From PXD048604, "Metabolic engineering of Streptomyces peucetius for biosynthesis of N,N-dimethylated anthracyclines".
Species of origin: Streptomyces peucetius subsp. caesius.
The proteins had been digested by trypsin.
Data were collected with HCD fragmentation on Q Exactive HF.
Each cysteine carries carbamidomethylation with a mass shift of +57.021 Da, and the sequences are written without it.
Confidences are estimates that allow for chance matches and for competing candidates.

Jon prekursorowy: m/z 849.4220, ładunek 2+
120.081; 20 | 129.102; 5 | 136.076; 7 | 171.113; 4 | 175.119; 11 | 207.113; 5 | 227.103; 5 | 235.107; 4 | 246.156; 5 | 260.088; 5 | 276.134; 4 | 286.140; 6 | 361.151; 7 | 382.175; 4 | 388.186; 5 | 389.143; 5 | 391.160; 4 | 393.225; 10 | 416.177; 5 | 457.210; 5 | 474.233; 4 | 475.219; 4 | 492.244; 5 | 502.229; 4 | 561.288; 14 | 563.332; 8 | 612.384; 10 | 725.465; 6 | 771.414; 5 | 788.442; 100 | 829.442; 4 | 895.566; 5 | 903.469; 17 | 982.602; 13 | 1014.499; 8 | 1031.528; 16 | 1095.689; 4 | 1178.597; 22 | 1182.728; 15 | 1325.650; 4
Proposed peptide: LGDSFFQDPQGLFAR
Conf.: 99%
Close rivals: none in contention
Modified residues: none
Formula: C78H112N20O23
Precursor error: +5.0 ppm
Explained intensity: 67%
Backbone bonds with an ion: 10 of 14
Protein's organism: Streptomyces peucetius
Precursor neutral mass: 1696.829 Da
Order not fixed by the main ion series: L1-G2, S4-F5, P9-Q10, G11-L12
Assigned peaks:
120.08	F immonium
171.11	b2+
175.12	y1+
207.11	internal SF-CO
235.11	internal SF
246.16	y2+
260.09	internal GDS
276.13	internal FQ
286.14	b3+
382.18	internal SFF
391.16	internal FQD
393.23	y3+
502.23	b5-H2O+
563.33	y5+
771.41	y7-NH3+
788.44	y7+
903.47	y8+
1014.50	y9-NH3+
1031.53	y9+
1178.60	y10+